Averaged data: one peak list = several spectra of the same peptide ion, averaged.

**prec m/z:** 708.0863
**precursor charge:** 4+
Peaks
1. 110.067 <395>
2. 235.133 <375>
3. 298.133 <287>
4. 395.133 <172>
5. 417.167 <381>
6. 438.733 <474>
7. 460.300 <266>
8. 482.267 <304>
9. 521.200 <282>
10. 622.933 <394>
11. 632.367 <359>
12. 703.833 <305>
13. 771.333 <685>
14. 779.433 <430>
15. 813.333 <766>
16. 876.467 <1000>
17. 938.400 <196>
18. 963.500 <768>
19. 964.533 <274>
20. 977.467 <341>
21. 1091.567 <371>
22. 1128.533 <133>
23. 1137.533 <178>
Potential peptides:
- HHMDHIPHC[Carbamidomethyl]YPEALQSPFGDLSLK, 90%
Modified residues: carbamidomethylation on C9; Chemical formula: C126H185N35O36S2; Intensity explained: 82%; Protein: Disks large-associated protein 2 (Dlgap2, P97837); Species: Rattus norvegicus; Order taken from the database: H1-D4, H5-I6, P7-A13, G19-D20, L21-K24
Fragment ions:
a1 110.067
PEA internal 298.133
PFGD internal 417.167
y8(2+) 438.733
y4 460.300
y9(2+) 482.267
b4 521.200
b15(3+) 622.933
y6 632.367
prec-NH3(4+) 703.833
b6 771.333
y7 779.433
b13(2+) 813.333
y8 876.467
y9 963.500
y10 1091.567

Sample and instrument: This one is from Rattus norvegicus. Fragmentation was carried out by CID.